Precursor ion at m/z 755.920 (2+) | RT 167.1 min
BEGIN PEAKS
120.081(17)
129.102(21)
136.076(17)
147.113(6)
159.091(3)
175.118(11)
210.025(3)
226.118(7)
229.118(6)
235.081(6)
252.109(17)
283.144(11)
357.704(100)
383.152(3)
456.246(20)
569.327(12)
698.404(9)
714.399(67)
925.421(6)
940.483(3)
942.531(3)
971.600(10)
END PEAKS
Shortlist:
1) DIINILDPQASRR, high
2) DIINLLDPQASRR, very low
Modifications: none | Chemical formula: C64H111N21O21 | Share of listed intensity explained: 65% | Cleavages seen: 6 of 12 | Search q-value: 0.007 | Source protein: Transcriptional regulator MvaT, P16 subunit (PP_2947, Q88IQ2) | Protein positions: 55-67 | Species: Pseudomonas putida | Precursor neutral mass: 1509.825 Da
Fragment matches, assuming the first:
- 175.118: y1+
- 226.118: internal PQ
- 229.118: b2+
- 357.704: y6++
- 456.246: b4+
- 569.327: b5+
- 698.404: y12++
- 714.399: y6+

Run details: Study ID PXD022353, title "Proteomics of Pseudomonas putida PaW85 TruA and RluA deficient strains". Biological source: Pseudomonas putida KT2440. Experimental condition: strain: PaW85 (KT2440 isogenic); material: whole cells; genotype: truA deletion; medium: M9 glucose + casamino acids; time: mid-log phase. Proteins were digested with trypsin. The instrument used was LTQ Orbitrap XL.